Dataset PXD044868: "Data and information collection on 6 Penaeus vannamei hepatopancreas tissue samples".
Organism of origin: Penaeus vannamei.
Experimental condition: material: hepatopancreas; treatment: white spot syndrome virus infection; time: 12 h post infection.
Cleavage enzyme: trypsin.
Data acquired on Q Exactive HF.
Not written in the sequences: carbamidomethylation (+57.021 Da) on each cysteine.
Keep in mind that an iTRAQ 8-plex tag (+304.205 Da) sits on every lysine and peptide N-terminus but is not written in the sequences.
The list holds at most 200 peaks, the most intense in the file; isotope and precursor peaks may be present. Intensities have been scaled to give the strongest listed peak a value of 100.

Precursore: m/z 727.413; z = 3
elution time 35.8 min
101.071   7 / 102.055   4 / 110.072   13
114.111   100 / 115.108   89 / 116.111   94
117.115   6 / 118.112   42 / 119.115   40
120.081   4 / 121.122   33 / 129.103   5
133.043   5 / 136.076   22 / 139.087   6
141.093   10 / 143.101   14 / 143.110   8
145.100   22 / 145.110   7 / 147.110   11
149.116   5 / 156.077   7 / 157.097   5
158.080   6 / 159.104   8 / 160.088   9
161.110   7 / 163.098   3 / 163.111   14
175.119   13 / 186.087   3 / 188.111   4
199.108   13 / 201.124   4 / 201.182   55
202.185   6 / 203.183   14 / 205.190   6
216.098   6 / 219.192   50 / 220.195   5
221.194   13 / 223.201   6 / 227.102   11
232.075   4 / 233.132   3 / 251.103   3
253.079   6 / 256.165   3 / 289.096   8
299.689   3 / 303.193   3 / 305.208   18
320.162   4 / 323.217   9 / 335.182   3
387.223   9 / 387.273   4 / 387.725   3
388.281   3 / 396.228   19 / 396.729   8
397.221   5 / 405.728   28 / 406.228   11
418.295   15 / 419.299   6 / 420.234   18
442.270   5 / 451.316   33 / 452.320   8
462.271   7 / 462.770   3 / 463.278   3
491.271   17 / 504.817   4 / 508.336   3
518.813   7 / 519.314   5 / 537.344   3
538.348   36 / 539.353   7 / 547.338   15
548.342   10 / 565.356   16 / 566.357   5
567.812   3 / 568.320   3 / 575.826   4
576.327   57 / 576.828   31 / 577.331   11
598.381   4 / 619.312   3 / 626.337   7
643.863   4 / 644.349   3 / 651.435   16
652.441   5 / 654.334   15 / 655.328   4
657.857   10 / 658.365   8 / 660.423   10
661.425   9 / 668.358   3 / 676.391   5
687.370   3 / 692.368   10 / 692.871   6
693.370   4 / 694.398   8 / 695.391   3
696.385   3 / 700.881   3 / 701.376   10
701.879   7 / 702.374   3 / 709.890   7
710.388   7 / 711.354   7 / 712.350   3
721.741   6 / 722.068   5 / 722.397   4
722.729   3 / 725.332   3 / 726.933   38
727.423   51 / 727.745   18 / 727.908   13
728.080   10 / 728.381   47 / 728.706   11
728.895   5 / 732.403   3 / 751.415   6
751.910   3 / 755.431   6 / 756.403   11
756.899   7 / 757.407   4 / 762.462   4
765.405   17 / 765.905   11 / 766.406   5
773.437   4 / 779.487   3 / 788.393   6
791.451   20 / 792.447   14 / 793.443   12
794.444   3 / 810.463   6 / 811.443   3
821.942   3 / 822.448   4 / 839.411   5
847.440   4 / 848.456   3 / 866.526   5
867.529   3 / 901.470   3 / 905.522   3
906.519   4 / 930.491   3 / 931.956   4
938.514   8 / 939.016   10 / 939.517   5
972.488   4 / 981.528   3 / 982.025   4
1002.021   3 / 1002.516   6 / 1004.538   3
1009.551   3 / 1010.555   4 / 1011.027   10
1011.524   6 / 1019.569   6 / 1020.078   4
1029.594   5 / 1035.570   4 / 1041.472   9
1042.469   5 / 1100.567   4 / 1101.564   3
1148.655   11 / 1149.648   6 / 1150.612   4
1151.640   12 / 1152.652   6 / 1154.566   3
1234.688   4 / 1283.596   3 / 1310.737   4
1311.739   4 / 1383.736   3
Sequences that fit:
#1 HRPDLLDYSQLSK: 0.99
Mods: only the fixed ones; Formula: C83[13C]14H158N26[15N]2O28; Intensity explained: 44%; Organism: Penaeus vannamei; Measured neutral mass: 2179.217 Da
Annotation:
Imm-Q	101.07
Imm-H	110.07
reporter ion	114.11
reporter ion	115.11
reporter ion	116.11
reporter ion	117.12
reporter ion	118.11
reporter ion	119.12
reporter ion	121.12
Imm-Y	136.08
b2++	299.69
b4-NH3++	397.22
b4++	405.73
b4++ isotope	406.23
b1+	442.27
y1+	451.32
y1+ isotope	452.32
b5++	462.27
b5++ isotope	462.77
b6++	518.81
b6++ isotope	519.31
y2+	538.35
y2+ isotope	539.35
b7-NH3++	567.81
b7++	576.33
b7++ isotope	576.83
b7++ 2nd isotope	577.33
b2+	598.38
y3+	651.44
y3+ isotope	652.44
b8++	657.86
b9-H2O++	692.37
b9-H2O++ isotope	692.87
b9-H2O++ 2nd isotope	693.37
b9++	701.38
b9++ isotope	701.88
b9++ 2nd isotope	702.37
parent-NH3+++	721.74
b10-H2O++	756.40
b10-H2O++ isotope	756.90
b10-H2O++ 2nd isotope	757.41
y4-NH3+	762.46
b10++	765.41
b10++ isotope	765.91
b10++ 2nd isotope	766.41
y4+	779.49
b4+	810.46
b11++	821.94
b11++ isotope	822.45
y5+	866.53
y5+ isotope	867.53
b5-H2O+	905.52
b5-NH3+	906.52
y6+	1029.59
b7+	1151.64
b7+ isotope	1152.65
b9-H2O+	1383.74